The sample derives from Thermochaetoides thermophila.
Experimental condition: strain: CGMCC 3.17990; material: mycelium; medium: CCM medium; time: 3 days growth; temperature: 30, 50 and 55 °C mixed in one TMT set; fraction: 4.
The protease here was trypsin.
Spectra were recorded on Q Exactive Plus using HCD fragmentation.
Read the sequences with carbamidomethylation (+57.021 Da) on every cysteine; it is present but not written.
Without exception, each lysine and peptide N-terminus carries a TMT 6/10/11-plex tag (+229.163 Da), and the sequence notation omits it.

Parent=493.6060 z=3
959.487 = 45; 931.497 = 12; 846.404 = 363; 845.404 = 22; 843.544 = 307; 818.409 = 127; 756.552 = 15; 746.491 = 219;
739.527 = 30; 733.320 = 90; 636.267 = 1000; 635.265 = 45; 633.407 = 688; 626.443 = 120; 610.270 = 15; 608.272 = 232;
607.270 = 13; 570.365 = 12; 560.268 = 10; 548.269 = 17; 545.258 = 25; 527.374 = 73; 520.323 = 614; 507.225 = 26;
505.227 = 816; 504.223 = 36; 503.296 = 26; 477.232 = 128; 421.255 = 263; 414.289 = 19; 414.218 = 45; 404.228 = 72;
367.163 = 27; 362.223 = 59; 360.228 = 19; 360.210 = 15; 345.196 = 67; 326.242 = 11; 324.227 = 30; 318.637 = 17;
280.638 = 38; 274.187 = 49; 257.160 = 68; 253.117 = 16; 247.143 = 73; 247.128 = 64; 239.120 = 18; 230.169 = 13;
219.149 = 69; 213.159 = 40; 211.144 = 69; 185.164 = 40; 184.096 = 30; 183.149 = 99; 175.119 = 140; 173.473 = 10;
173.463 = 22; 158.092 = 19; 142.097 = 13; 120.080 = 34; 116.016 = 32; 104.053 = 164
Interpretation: DCMPLIVFVR - very strong
Modifications: only the fixed ones
Calculated monoisotopic mass: 1477.7988 Da
Intensity explained: 87%
Backbone bonds with an ion: 9 of 9
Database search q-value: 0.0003
Protein match: 40S ribosomal protein S4 (CTHT_0012920, G0S1A6)
Location: 40-49
Precursor neutral mass: 1477.796 Da
Order taken from the database: none
Labelled peaks: {"175.119": "y1", "274.187": "y2", "421.255": "y3", "520.323": "y4", "633.407": "y5", "746.491": "y6", "843.544": "y7", "345.196": "b1", "505.227": "b2", "636.267": "b3", "733.320": "b4", "846.404": "b5", "959.487": "b6", "158.092": "y1-NH3", "257.160": "y2-NH3", "404.228": "y3-NH3", "503.296": "y4-NH3", "477.232": "a2", "608.272": "a3", "818.409": "a5", "931.497": "a6", "183.149": "int PL-CO", "185.164": "int IV-CO", "211.144": "int PL", "213.159": "int IV", "219.149": "int VF-CO", "247.143": "int VF", "324.227": "int PLI", "326.242": "int LIV", "360.228": "int IVF", "570.365": "int PLIVF", "104.053": "imm. M", "120.080": "imm. F", "230.169": "intact tag"}